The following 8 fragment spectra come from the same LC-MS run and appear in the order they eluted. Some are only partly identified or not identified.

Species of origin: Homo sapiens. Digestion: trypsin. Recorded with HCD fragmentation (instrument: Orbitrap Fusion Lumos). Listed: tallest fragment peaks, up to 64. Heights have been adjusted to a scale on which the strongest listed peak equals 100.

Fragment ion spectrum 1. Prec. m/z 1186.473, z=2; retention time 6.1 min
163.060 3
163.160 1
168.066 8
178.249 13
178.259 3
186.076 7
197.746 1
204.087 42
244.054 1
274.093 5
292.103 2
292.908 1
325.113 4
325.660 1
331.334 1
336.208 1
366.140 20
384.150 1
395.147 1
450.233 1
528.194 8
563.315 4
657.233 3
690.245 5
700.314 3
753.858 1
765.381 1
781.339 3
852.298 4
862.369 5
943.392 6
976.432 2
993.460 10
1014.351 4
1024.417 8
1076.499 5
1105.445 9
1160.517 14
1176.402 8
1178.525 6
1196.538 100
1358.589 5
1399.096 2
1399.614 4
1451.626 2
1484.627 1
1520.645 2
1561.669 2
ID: NNSDISSTR with an N-glycan of about 1378 Da, composition not settled, very likely, 90%
What each peak is: 168.066 (HexNAc-2H2O); 186.076 (HexNAc-H2O); 204.087 (HexNAc); 366.140 (HexHexNAc); 450.233 (y4); 528.194 (Hex2HexNAc); 563.315 (y5); 700.314 (Y2++); 765.381 (y7); 781.339 (Y3++); 862.369 (Y4++); 943.392 (Y5++); 993.460 (Y0); 1196.538 (Y1); 1399.614 (Y2); 1561.669 (Y3)

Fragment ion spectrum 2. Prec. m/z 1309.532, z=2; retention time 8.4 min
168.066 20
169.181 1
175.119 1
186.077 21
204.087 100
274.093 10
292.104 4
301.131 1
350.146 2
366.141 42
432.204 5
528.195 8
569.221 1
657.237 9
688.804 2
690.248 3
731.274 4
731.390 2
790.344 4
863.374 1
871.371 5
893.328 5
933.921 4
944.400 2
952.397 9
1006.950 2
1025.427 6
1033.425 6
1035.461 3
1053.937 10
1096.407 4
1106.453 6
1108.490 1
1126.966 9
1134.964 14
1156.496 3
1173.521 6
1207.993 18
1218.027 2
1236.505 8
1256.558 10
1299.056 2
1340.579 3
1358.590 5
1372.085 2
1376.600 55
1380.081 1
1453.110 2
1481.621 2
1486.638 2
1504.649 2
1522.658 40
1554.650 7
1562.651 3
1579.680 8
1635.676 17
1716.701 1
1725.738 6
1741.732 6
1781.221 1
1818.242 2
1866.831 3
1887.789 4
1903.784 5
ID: no reliable match

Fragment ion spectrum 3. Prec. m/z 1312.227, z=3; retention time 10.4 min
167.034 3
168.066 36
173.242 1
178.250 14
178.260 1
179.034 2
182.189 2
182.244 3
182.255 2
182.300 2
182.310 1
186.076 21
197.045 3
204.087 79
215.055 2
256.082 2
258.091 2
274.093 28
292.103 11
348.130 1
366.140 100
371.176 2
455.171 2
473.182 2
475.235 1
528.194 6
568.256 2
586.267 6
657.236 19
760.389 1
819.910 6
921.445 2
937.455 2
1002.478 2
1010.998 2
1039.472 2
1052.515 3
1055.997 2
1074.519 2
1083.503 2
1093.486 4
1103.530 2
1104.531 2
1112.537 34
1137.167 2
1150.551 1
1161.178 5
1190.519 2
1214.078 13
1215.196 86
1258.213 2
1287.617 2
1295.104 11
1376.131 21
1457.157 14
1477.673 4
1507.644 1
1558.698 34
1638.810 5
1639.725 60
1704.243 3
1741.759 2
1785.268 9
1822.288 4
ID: IPC(cam)SQPPQIEHGTIN(HexNAc4Hex5NeuAc1)SSR, very likely, 90%
What each peak is: 168.066 (HexNAc-2H2O); 186.076 (HexNAc-H2O); 204.087 (HexNAc); 258.091 (internal-PC(cam)); 274.093 (NeuAc-H2O); 292.103 (NeuAc); 366.140 (HexHexNAc); 371.176 (b3); 473.182 (internal-PC(cam)SQ); 528.194 (Hex2HexNAc); 568.256 (b5-H2O); 586.267 (b5); 657.236 (HexHexNAcNeuAc); 1010.998 (Y0++); 1112.537 (Y1++); 1150.551 (b10); 1214.078 (Y2++); 1287.617 (b11); 1295.104 (Y3++); 1376.131 (Y4++); 1457.157 (Y5++)

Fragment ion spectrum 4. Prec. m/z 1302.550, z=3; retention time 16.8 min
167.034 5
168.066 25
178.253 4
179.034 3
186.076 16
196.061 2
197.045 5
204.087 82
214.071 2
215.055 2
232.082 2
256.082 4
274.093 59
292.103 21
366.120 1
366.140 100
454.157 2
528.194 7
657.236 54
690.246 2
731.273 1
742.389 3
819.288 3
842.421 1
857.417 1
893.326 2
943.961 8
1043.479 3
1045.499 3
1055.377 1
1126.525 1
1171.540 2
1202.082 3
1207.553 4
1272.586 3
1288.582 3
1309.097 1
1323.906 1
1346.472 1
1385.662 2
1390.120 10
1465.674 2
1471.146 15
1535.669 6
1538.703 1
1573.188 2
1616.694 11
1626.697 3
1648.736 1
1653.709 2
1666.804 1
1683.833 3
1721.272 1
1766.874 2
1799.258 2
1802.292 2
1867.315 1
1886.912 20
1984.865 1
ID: LANLTQGEDQYYLR with an N-glycan of about 2222 Da, composition not settled, very likely, 90%
What each peak is: 168.066 (HexNAc-2H2O); 186.076 (HexNAc-H2O); 204.087 (HexNAc); 274.093 (NeuAc-H2O); 292.103 (NeuAc); 366.140 (HexHexNAc); 528.194 (Hex2HexNAc); 657.236 (HexHexNAcNeuAc); 742.389 (y5); 842.421 (Y0++); 857.417 (y6); 943.961 (Y1++); 1043.479 (y8); 1045.499 (Y2++); 1126.525 (Y3++); 1171.540 (y9); 1207.553 (Y4++); 1272.586 (y10); 1288.582 (Y5++); 1385.662 (y11); 1683.833 (Y0); 1886.912 (Y1)

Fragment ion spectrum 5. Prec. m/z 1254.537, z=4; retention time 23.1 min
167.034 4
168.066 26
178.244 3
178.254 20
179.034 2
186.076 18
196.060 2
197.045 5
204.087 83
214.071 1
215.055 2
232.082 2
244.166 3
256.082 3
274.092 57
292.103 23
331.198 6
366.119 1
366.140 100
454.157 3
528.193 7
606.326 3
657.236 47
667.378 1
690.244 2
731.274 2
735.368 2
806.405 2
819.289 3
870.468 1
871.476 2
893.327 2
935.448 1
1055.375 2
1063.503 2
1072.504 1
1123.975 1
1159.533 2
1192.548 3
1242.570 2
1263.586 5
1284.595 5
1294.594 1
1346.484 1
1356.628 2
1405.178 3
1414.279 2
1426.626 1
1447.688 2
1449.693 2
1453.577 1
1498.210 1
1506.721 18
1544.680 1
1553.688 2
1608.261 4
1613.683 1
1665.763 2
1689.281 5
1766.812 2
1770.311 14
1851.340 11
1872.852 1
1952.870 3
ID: LPTQN(HexNAc4Hex5NeuAc2)ITFQTESSVAEQEAEFQSPK as its M+1 isotope, very likely, 90%
What each peak is: 168.066 (HexNAc-2H2O); 186.076 (HexNAc-H2O); 204.087 (HexNAc); 244.166 (y2); 274.092 (NeuAc-H2O); 292.103 (NeuAc); 331.198 (y3); 366.140 (HexHexNAc); 528.193 (Hex2HexNAc); 606.326 (y5); 657.236 (HexHexNAcNeuAc); 667.378 (b6); 735.368 (y6); 806.405 (y7); 935.448 (y8); 1063.503 (y9); 1072.504 (Y2+++); 1192.548 (y10); 1263.586 (y11); 1405.178 (Y0++); 1449.693 (y13); 1506.721 (Y1++); 1608.261 (Y2++); 1665.763 (y15); 1689.281 (Y3++); 1766.812 (y16); 1770.311 (Y4++); 1851.340 (Y5++)

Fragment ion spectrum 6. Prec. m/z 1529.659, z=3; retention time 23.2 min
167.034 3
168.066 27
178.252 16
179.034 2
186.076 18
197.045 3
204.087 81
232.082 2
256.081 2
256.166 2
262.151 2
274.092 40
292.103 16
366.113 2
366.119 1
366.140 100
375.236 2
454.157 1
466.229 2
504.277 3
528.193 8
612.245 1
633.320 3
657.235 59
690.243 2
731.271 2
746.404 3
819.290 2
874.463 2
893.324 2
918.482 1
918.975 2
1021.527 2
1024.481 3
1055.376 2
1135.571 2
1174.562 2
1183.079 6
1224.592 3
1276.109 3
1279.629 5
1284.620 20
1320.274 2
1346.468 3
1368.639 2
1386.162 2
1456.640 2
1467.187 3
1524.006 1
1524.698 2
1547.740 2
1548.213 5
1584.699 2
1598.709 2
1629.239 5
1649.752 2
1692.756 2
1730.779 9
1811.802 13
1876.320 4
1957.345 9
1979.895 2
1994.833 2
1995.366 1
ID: AALAAFNAQNNGSNFQLEEISR, glycosylated (about 2222 Da of glycan, composition uncertain), very likely, 90%
What each peak is: 168.066 (HexNAc-2H2O); 186.076 (HexNAc-H2O); 204.087 (HexNAc); 256.166 (b3); 262.151 (y2); 274.092 (NeuAc-H2O); 292.103 (NeuAc); 366.140 (HexHexNAc); 375.236 (y3); 504.277 (y4); 528.193 (Hex2HexNAc); 633.320 (y5); 657.235 (HexHexNAcNeuAc); 746.404 (y6); 874.463 (y7); 1021.527 (y8); 1135.571 (y9); 1183.079 (Y0++); 1279.629 (y11); 1284.620 (Y1++); 1386.162 (Y2++); 1467.187 (Y3++); 1548.213 (Y4++); 1629.239 (Y5++)

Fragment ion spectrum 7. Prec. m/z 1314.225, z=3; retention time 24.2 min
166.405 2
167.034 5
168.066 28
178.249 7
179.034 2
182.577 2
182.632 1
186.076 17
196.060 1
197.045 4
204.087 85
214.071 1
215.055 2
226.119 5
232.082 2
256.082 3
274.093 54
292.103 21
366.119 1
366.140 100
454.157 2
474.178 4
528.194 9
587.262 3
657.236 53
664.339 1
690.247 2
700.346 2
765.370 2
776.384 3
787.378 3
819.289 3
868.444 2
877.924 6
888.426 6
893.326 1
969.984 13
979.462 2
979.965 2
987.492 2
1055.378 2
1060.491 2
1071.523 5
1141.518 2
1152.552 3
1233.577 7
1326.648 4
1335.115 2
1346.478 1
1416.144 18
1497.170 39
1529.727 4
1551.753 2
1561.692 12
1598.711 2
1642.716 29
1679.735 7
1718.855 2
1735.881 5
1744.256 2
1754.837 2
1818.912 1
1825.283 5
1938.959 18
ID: ALPQPQN(HexNAc4Hex5NeuAc2)VTSLLGC(cam)TH, very likely, 90%
What each peak is: 168.066 (HexNAc-2H2O); 186.076 (HexNAc-H2O); 204.087 (HexNAc); 226.119 (internal-PQ); 274.093 (NeuAc-H2O); 292.103 (NeuAc); 366.140 (HexHexNAc); 474.178 (y4); 528.194 (Hex2HexNAc); 587.262 (y5); 657.236 (HexHexNAcNeuAc); 664.339 (internal-PQPQNV); 700.346 (y6); 776.384 (y14++); 787.378 (y7); 868.444 (Y0++); 888.426 (y8); 969.984 (Y1++); 987.492 (y9); 1071.523 (Y2++); 1152.552 (Y3++); 1233.577 (Y4++); 1326.648 (y12); 1551.753 (y14); 1735.881 (Y0); 1938.959 (Y1)

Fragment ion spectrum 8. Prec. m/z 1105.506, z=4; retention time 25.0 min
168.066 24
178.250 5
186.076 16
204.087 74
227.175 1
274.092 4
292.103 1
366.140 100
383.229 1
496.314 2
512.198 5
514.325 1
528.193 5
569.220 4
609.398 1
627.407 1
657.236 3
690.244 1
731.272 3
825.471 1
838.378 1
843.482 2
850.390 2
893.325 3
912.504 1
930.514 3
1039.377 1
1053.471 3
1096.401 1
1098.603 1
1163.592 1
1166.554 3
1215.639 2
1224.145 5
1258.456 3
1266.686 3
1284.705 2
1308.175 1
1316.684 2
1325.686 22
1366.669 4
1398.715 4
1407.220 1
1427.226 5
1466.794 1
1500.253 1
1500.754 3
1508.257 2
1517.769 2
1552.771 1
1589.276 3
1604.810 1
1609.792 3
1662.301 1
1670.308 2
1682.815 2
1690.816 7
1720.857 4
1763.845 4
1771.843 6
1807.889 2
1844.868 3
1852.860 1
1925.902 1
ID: LLISSLSESPASVSILSQADNTSK, glycosylated (about 1972 Da of glycan, composition uncertain), very likely, 90%
What each peak is: 168.066 (HexNAc-2H2O); 186.076 (HexNAc-H2O); 204.087 (HexNAc); 227.175 (b2); 366.140 (HexHexNAc); 496.314 (b5-H2O); 512.198 (HexHexNAcFuc); 514.325 (b5); 528.193 (Hex2HexNAc); 609.398 (b6-H2O); 627.407 (b6); 825.471 (b8-H2O); 843.482 (b8); 850.390 (y8); 912.504 (b9-H2O); 930.514 (b9); 1098.603 (b11); 1163.592 (y11); 1224.145 (Y0++); 1266.686 (b13-H2O); 1284.705 (b13); 1325.686 (Y1++); 1398.715 (Y1+Fuc++); 1427.226 (Y2++); 1500.253 (Y2+Fuc++); 1500.754 (y15-NH3); 1508.257 (Y3++); 1517.769 (y15); 1589.276 (Y4++); 1604.810 (y16); 1670.308 (Y5++)